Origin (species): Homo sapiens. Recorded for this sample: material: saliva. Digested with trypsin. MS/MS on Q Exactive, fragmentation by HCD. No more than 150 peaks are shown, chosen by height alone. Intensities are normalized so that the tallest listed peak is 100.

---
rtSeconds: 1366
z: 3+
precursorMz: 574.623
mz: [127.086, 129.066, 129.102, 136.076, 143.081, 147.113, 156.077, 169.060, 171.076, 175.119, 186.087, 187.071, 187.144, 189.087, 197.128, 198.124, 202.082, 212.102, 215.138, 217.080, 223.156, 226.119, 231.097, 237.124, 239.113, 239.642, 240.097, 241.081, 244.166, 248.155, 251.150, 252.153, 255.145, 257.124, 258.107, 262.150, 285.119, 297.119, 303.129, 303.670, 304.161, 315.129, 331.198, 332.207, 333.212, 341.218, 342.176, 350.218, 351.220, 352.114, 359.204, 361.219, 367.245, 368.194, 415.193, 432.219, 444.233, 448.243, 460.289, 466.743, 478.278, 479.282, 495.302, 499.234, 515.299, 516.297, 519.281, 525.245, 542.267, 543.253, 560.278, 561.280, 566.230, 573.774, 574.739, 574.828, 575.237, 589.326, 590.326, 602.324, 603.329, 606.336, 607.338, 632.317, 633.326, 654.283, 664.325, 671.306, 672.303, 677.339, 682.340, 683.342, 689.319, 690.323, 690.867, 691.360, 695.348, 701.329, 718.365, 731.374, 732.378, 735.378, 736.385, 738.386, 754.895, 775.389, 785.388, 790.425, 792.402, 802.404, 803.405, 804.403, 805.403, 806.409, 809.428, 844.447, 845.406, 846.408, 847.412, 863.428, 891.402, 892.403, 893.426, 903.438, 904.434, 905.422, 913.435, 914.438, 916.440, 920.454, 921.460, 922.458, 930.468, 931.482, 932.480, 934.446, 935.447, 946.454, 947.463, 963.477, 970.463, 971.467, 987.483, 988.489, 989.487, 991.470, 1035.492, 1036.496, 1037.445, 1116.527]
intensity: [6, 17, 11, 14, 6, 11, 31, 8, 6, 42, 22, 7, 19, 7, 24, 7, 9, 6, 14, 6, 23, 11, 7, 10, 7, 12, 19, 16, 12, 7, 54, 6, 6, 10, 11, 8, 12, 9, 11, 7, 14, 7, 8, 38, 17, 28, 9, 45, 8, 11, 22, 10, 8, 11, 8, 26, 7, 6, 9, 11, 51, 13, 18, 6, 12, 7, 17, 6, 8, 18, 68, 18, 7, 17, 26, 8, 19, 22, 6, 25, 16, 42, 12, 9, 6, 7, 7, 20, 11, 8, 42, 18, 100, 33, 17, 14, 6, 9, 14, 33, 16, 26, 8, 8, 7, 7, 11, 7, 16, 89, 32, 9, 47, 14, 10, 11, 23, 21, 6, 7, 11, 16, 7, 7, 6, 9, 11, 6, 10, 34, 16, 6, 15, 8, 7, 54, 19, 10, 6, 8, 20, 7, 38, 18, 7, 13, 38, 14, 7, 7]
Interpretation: HLVQQEGQLEQQER (very strong, 99%)
Monoisotopic mass: 1720.8493 Da
Share of listed intensity explained: 49%
Backbone bonds with an ion: 12 of 13
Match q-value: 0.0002
Source protein: Involucrin (IVL, P07476)
Protein positions: 405-418
Taxon: Homo sapiens
Neutral mass: 1720.847 Da
Matched peaks: y_1 = 175.119, y_2 = 304.161, y_3 = 432.219, y_4 = 560.278, y_5 = 689.319, y_6 = 802.404, y_7 = 930.468, y_8 = 987.483, y_9 = 1116.527, b_2 = 251.150, b_3 = 350.218, b_4 = 478.278, b_4(2+) = 239.642, b_5 = 606.336, b_5(2+) = 303.670, b_6 = 735.378, b_6(2+) = 368.194, b_7 = 792.402, b_8 = 920.454, y_3-17 = 415.193, y_4-18 = 542.267, y_4-17 = 543.253, y_5-18 = 671.306, y_7-17 = 913.435, y_8-17 = 970.463, b_3-18 = 332.207, b_8-17 = 903.438, a_2 = 223.156, internal-EG-18 = 169.060, internal-GQ = 186.087, internal-EG = 187.071, internal-QE-18 = 240.097, internal-QQ = 257.124, internal-QE = 258.107, internal-QEG-18 = 297.119, internal-QEG = 315.129, internal-LVQ = 341.218, b_2 isotope = 252.153, b_3-18 isotope = 333.212, b_3 isotope = 351.220, b_4 isotope = 479.282, y_4 isotope = 561.280, b_5 isotope = 607.338, y_5 isotope = 690.323, b_6 isotope = 736.385, y_6 isotope = 803.405, y_6 2nd isotope = 804.403, b_8-17 isotope = 904.434, y_7-17 isotope = 914.438, b_8 isotope = 921.460, b_8 2nd isotope = 922.458, y_8-17 isotope = 971.467, y_8 isotope = 988.489, y_8 2nd isotope = 989.487